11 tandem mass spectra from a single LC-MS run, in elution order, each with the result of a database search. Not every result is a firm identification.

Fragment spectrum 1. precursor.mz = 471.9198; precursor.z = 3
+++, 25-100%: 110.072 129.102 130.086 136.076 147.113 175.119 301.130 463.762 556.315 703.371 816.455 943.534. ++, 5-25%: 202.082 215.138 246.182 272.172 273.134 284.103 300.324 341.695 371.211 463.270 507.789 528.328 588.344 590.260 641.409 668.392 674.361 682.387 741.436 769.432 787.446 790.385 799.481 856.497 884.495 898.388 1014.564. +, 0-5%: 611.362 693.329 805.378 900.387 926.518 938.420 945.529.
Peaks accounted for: 175.12 [y(1)]; 202.08 [b(2)]; 272.17 [y(2)]; 371.21 [y(11)+++]; 463.27 [y(9)-H2O++]; 463.76 [y(9)-NH3++]; 507.79 [y(10)++]; 528.33 [y(4)]; 556.32 [y(11)++]; 641.41 [y(5)]; 799.48 [y(7)]; 856.50 [y(8)]; 943.53 [y(9)]; 1014.56 [y(10)]
ID: NSTPASGSALQKPR
Match probability: 0.75

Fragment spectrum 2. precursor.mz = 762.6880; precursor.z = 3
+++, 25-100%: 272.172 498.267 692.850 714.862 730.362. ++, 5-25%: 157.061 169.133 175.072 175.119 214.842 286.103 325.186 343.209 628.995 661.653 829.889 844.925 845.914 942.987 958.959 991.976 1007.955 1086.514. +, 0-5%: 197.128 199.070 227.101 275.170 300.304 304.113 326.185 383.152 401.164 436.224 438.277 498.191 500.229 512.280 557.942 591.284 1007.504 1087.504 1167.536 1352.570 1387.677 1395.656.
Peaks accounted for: 157.06 [b(2)-H2O]; 169.13 [PV-CO internal]; 175.07 [b(2)]; 175.12 [y(1)]; 197.13 [PV internal]; 227.10 [EP internal]; 272.17 [y(2)]; 286.10 [b(3)-H2O]; 304.11 [b(3)]; 325.19 [PVQ internal]; 383.15 [b(4)-H2O]; 401.16 [b(4)]; 498.27 [y(4)]; 500.23 [b(5)]; 591.28 [PVQHE internal]; 661.65 [y(16)+++]; 829.89 [y(13)++]; 844.93 [y(14)-H3PO4++]; 845.91 [b(15)-H3PO4++]; 942.99 [y(16)-H3PO4++]; 958.96 [b(17)-H3PO4++]; 991.98 [y(16)++]; 1007.96 [b(17)++]
ID: SSEPVQHEENIRKSS[+79.9663]PEPR
Match probability: 0.75
Competing matches: SSEPVQHEENIRKS[+79.9663]SPEPR [0.10]
Protein's organism: Mus musculus

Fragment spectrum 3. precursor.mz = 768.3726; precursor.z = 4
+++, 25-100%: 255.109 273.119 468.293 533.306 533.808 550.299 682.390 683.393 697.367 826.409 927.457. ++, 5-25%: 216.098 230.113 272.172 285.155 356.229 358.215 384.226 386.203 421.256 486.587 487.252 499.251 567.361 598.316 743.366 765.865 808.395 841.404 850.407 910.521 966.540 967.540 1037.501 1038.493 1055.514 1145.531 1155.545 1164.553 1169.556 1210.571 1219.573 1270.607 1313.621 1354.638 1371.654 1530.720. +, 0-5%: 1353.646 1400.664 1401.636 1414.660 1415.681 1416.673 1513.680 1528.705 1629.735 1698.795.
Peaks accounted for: 216.10 [SQ internal]; 230.11 [TQ internal]; 255.11 [b(3)-H2O]; 273.12 [b(3)]; 386.20 [b(4)]; 421.26 [y(3)]; 487.25 [b(5)]; 550.30 [y(4)]; 697.37 [y(5)]; 743.37 [b(7)]; 765.87 [b(14)++]; 808.40 [y(6)-H2O]; 826.41 [y(6)]; 841.40 [b(16)-NH3++]; 927.46 [y(7)]; 1037.50 [y(8)-H2O]; 1038.49 [y(8)-NH3]; 1055.51 [y(8)]; 1155.55 [b(11)-H2O]; 1169.56 [y(9)]; 1219.57 [y(21)-NH3++]; 1270.61 [y(10)]; 1353.65 [y(11)-H2O]; 1354.64 [y(11)-NH3]; 1371.65 [y(11)]; 1416.67 [b(13)]; 1530.72 [b(14)]
ID: GSQITQQSTNQSRNPATTNQTEFERVF picked at isotope +1
Match probability: 0.99
Intensity explained: 58% | Protein's organism: Mus musculus

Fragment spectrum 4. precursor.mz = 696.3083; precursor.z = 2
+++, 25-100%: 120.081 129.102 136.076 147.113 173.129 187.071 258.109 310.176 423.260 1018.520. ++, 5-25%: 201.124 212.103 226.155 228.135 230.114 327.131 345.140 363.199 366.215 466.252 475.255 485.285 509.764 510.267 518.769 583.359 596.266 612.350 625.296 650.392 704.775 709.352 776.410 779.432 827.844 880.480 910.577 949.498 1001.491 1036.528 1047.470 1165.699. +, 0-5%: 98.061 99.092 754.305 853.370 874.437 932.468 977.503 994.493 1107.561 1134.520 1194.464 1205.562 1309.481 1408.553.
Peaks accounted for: 129.10 [y(1)-H2O]; 136.08 [imm. Y]; 147.11 [y(1)]; 187.07 [b(2)]; 228.14 [NI internal]; 230.11 [a(3)]; 258.11 [b(3)]; 310.18 [y(2)]; 327.13 [b(4)-H2O]; 345.14 [b(4)]; 423.26 [y(3)]; 475.26 [y(8)-H3PO4++]; 518.77 [y(9)-H3PO4++]; 650.39 [y(5)]; 779.43 [y(6)]; 880.48 [y(7)]; 949.50 [y(8)-H3PO4]; 1036.53 [y(9)-H3PO4]; 1047.47 [y(8)]; 1107.56 [y(10)-H3PO4]; 1134.52 [y(9)]; 1205.56 [y(10)]
ID: ADASS[+79.9663]TENILYK
Match probability: 0.99
Error: +0.2 ppm | Intensity explained: 56% | Protein's organism: Mus musculus

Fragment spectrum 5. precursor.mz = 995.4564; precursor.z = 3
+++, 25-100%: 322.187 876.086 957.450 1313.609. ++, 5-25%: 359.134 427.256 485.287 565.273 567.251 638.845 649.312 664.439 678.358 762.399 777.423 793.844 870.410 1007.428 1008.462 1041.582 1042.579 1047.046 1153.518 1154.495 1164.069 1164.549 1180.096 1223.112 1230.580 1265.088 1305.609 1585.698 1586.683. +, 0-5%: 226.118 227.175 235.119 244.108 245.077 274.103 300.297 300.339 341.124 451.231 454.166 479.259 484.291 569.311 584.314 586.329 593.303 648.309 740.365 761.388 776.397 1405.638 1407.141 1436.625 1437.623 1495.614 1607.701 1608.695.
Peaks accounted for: 226.12 [y(3)++]; 322.19 [y(2)]; 341.12 [b(3)-H2O]; 359.13 [b(3)]; 451.23 [y(3)]; 565.27 [y(4)]; 678.36 [y(5)]; 777.42 [y(6)]; 1265.09 [y(21)++]; 1313.61 [y(22)++]; 1405.64 [b(24)++]
ID: DGWPAM[+15.9949]CIHGDKSQPE[-18.0106]RDWVLNEFR
Match probability: 0.10
Competing matches: DGWPAM[+15.9949]CIHGDKS[-18.0106]QPERDWVLNEFR [0.10]; DGWPAM[+15.9949]CIHGD[-18.0106]KSQPERDWVLNEFR [0.10]; DGWPAM[+15.9949]CIHGDKSQPERD[-18.0106]WVLNEFR [0.10]

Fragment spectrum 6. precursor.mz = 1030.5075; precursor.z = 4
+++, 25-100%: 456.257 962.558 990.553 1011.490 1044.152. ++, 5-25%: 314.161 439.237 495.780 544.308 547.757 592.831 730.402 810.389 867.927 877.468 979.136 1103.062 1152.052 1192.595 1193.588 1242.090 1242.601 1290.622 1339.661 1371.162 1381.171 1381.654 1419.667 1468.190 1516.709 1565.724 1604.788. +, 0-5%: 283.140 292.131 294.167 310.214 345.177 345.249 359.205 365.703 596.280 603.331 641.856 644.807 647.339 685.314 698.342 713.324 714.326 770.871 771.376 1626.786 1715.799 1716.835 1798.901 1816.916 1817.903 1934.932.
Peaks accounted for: 292.13 [YQ internal]; 294.17 [b(2)]; 359.21 [y(3)]; 365.70 [b(6)++]; 439.24 [b(7)++]; 495.78 [b(8)++]; 544.31 [b(9)++]; 592.83 [b(10)++]; 730.40 [b(6)]; 877.47 [b(7)]; 962.56 [a(8)]; 979.14 [y(26)+++]; 990.55 [b(8)]; 1011.49 [y(27)+++]; 1103.06 [y(20)-H3PO4++]; 1152.05 [y(20)++]; 1419.67 [y(25)++]; 1468.19 [y(26)++]; 1516.71 [y(27)++]; 1626.79 [y(14)-NH3]; 1798.90 [b(16)-H2O]; 1816.92 [b(16)]
ID: HRPEPLFIPPPPSSYTPNPTSYSGATLYQS[+79.9663]QLRSPR
Match probability: 0.20
Competing matches: HRPEPLFIPPPPSSYTPNPTSYS[+79.9663]GATLYQSQLRSPR [0.15]; HRPEPLFIPPPPSSYTPNPTS[+79.9663]YSGATLYQSQLRSPR [0.15]; HRPEPLFIPPPPSSYTPNPTSYSGATLYQSQLRS[+79.9663]PR [0.10]

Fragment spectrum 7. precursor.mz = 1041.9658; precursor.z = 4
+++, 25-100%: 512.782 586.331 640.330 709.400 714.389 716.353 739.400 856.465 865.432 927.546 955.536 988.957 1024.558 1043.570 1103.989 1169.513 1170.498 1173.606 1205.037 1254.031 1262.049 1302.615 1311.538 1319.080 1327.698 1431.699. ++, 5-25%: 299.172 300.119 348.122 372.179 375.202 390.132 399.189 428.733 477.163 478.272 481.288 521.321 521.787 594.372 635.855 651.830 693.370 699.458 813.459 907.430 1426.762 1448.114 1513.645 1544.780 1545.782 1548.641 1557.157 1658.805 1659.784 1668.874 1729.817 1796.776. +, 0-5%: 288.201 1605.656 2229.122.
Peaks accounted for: 299.17 [LNA internal]; 348.12 [SME internal]; 372.18 [EEL internal]; 390.13 [MEE internal]; 428.73 [b(7)++]; 477.16 [SMEE internal]; 478.27 [b(8)++]; 481.29 [b(4)]; 512.78 [b(9)-H2O++]; 521.32 [y(8)++]; 521.79 [b(9)++]; 594.37 [b(5)]; 635.86 [y(10)++]; 651.83 [b(11)++]; 693.37 [y(11)++]; 699.46 [y(6)]; 709.40 [b(6)]; 716.35 [b(12)++]; 856.47 [b(7)]; 865.43 [b(15)++]; 907.43 [y(15)-H3PO4++]; 927.55 [a(8)]; 955.54 [b(8)]; 988.96 [y(16)-H3PO4++]; 1024.56 [b(9)-H2O]; 1103.99 [y(18)-H3PO4++]; 1169.51 [y(19)-H3PO4++]; 1173.61 [b(10)]; 1205.04 [y(20)-H3PO4++]; 1262.05 [y(21)-H3PO4++]; 1431.70 [b(12)]; 1544.78 [b(13)]; 1545.78 [b(13) isotope]; 1605.66 [y(26)++]; 1658.81 [b(14)]; 1796.78 [y(14)]
ID: NRPLLDFVSMEELNAMDDYDS[+79.9663]EDDNDWRPTVVKR
Match probability: 0.95
Error: +2.4 ppm | Intensity explained: 62% | Protein's organism: Mus musculus

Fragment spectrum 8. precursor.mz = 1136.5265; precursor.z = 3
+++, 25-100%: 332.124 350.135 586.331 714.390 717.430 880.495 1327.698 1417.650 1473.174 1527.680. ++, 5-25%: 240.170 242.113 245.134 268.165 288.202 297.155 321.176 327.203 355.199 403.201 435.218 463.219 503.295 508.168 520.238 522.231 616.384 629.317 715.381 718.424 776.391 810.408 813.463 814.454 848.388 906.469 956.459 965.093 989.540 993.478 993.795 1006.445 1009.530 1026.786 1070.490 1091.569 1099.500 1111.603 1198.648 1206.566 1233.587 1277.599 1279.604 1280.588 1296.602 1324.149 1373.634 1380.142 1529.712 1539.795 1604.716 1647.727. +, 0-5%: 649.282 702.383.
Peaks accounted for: 242.11 [SPG internal]; 268.17 [PGI internal]; 288.20 [y(2)]; 332.12 [b(3)-H2O]; 350.14 [b(3)]; 355.20 [ISPG internal]; 403.20 [AMIS internal]; 463.22 [b(4)]; 503.30 [y(4)]; 520.24 [b(5)]; 616.38 [y(5)]; 649.28 [b(6)]; 717.43 [y(6)]; 880.50 [y(7)]; 1006.45 [b(9)]; 1009.53 [y(8)]; 1070.49 [b(20)++]; 1279.60 [y(23)++]; 1380.14 [y(25)++]; 1473.17 [y(27)++]; 1529.71 [y(28)++]
ID: DSFIGENSRTCM[+15.9949]IAMISPGIS[-18.0106]SCEYTLNTLR
Match probability: 0.10
Competing matches: DSFIGENSRTCM[+15.9949]IAMISPGISS[-18.0106]CEYTLNTLR [0.10]; DSFIGENSRTCMIAM[+15.9949]ISPGIS[-18.0106]SCEYTLNTLR [0.05]

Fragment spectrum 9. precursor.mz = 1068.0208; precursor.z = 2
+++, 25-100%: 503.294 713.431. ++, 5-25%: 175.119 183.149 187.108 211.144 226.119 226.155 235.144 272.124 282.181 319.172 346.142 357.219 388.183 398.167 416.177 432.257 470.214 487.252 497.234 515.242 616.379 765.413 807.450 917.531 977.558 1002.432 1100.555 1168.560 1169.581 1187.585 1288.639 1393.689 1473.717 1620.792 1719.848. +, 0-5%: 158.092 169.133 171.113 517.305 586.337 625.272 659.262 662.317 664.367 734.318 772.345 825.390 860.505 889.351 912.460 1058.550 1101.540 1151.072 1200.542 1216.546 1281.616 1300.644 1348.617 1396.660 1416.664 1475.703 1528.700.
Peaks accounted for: 388.18 [a(5)]; 398.17 [b(5)-H2O]; 416.18 [b(5)]; 487.25 [a(6)]; 497.23 [b(6)-H2O]; 515.24 [b(6)]; 517.31 [y(5)]; 662.32 [b(7)]; 664.37 [y(6)]; 765.41 [y(7)]; 1100.56 [y(10)]; 1169.58 [y(11)-H2O]; 1187.59 [y(11)]; 1288.64 [y(12)]; 1473.72 [y(14)]; 1620.79 [y(15)]; 1719.85 [y(16)]
ID: N[+0.9840]GSGVVFGQTSSTFTFADLAK
Match probability: 0.85
Error: +2.4 ppm | Intensity explained: 24% | Protein's organism: Mus musculus

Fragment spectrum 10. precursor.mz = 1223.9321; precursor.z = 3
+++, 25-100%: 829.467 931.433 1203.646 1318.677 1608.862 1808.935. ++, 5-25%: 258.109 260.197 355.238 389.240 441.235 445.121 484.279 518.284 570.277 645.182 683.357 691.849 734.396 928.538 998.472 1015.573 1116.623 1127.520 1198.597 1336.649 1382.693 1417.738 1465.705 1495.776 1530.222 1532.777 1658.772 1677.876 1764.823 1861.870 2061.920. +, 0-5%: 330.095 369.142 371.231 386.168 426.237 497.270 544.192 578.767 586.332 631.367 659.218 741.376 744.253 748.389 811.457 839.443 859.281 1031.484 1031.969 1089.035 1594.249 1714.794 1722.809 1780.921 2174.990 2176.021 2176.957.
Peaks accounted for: 258.11 [QE internal]; 260.20 [y(2)]; 355.24 [b(3)]; 371.23 [y(3)-H2O]; 386.17 [QEQ internal]; 389.24 [y(3)]; 441.24 [PTLE internal]; 484.28 [b(4)]; 518.28 [y(4)]; 570.28 [PTLEE internal]; 631.37 [y(5)]; 683.36 [PTLEEL internal]; 691.85 [b(11)++]; 741.38 [b(6)]; 748.39 [b(12)++]; 811.46 [y(7)-H2O]; 829.47 [y(7)]; 928.54 [y(8)]; 998.47 [b(8)]; 1015.57 [y(9)]; 1116.62 [y(10)]; 1203.65 [y(11)]; 1318.68 [y(12)]; 1336.65 [y(24)++]; 1382.69 [b(11)]; 1417.74 [y(13)]; 1495.78 [b(12)]; 1608.86 [b(13)]; 2061.92 [y(19)]; 2174.99 [y(20)]
ID: LLQEQEQELRDILCM[+15.9949]PPCD[-18.0106]VDSTSVPTLEELK
Match probability: 0.65

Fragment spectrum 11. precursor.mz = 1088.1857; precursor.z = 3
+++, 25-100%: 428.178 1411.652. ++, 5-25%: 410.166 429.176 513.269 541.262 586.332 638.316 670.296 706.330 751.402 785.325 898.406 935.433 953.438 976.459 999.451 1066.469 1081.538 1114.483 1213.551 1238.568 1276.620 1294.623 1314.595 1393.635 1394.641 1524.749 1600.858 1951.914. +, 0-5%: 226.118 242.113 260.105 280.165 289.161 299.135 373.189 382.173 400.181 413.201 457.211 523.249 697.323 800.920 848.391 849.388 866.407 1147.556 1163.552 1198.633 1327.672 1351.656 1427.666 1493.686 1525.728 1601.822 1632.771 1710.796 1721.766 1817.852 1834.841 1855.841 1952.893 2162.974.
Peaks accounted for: 242.11 [PGS internal]; 260.11 [b(2)]; 289.16 [y(2)]; 299.14 [PGSG internal]; 373.19 [b(3)]; 413.20 [PTVD internal]; 428.18 [PGSGE internal]; 457.21 [b(4)-NH3]; 541.26 [PGSGEI internal]; 670.30 [y(5)]; 697.32 [y(12)-H2O++]; 706.33 [y(12)++]; 785.33 [y(6)]; 848.39 [b(8)-H2O]; 849.39 [b(8)-NH3]; 866.41 [b(8)]; 898.41 [y(7)]; 935.43 [b(9)-H2O]; 953.44 [b(9)]; 976.46 [y(18)++]; 999.45 [y(8)]; 1114.48 [y(9)]; 1213.55 [y(10)]; 1314.60 [y(11)]; 1393.64 [y(12)-H2O]; 1394.64 [y(26)++]; 1411.65 [y(12)]; 1710.80 [y(15)]; 1951.91 [y(18)]
ID: QMLTSSFASM[+15.9949]PLPGSGEIPTVDTIDSYMNR picked at isotope +1
Match probability: 0.70
Competing matches: QMLTSSFASMP[+15.9949]LPGSGEIPTVDTIDSYMNR picked at isotope +1 [0.10]; QMLTSSFASMPLP[+15.9949]GSGEIPTVDTIDSYMNR picked at isotope +1 [0.10]
Protein's organism: Mus musculus

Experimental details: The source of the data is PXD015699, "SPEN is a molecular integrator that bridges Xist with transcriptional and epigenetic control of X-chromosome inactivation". Sample: Mus musculus. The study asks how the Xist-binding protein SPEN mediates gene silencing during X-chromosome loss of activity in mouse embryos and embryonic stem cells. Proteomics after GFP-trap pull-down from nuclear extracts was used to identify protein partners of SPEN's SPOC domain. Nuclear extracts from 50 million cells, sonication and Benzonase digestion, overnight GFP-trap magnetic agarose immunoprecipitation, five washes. Recorded for this sample: material: nuclear extract; extract: GFP-trap immunoprecipitate. The peptides come from proteins digested with trypsin. Fragmentation by HCD; spectra measured on Q Exactive HF-X.